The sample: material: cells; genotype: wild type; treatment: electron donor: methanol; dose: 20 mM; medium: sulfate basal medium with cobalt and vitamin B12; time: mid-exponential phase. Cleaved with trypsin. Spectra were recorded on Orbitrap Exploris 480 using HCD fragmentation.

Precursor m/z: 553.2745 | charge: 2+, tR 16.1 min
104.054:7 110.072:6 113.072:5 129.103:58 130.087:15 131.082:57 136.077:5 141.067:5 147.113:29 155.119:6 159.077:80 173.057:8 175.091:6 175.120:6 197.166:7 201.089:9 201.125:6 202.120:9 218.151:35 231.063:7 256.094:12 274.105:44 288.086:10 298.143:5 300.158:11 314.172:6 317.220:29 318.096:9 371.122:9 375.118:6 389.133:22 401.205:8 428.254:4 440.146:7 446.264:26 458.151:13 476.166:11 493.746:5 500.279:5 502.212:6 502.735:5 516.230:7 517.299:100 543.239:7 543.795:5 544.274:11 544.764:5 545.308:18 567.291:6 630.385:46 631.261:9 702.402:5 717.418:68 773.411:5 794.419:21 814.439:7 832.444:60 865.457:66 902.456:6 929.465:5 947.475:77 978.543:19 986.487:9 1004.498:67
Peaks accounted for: y(5)+ = 517.299 | b(2)+ = 159.077 | y(9)+ = 947.475 | y(7)+ = 717.418 | y(10)+ = 1004.498 | y(8)+ = 832.444 | y(1)-H2O+ = 129.103 | a(2)+ = 131.082 | y(6)+ = 630.385 | b(3)+ = 274.105 | y(2)+ = 218.151 | y(3)+ = 317.220 | y(1)+ = 147.113 | y(4)+ = 446.264 | b(4)+ = 389.133 | y(1)-NH3+ = 130.087 | b(5)-H2O+ = 458.151 | b(3)-H2O+ = 256.094 | int. AEV = 300.158 | p-H2O++ = 544.274 | b(5)+ = 476.166 | int. GDD = 288.086 | b(4)-H2O+ = 371.122 | y(10)-H2O+ = 986.487 | int. DDS = 318.096 | int. AE = 201.089 | int. SIAE = 401.205 | int. GD = 173.057 | int. DD = 231.063 | y(8)-H2O+ = 814.439 | int. GDDS = 375.118 | y(2)-NH3+ = 201.125 | int. IAE = 314.172 | y(9)-H2O+ = 929.465 | b(2)-H2O+ = 141.067 | y(5)-NH3+ = 500.279 | p-NH3++ = 544.764 | y(10)-H2O++ = 493.746 | y(4)-H2O+ = 428.254
Peptide call: TGDDSIAEVAK (0.99)
Modified residues: none; Formula: C45H76N12O20; Monoisotopic mass: 1104.5299 Da; Explained intensity: 80%; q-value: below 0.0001; Observed mass: 1104.534 Da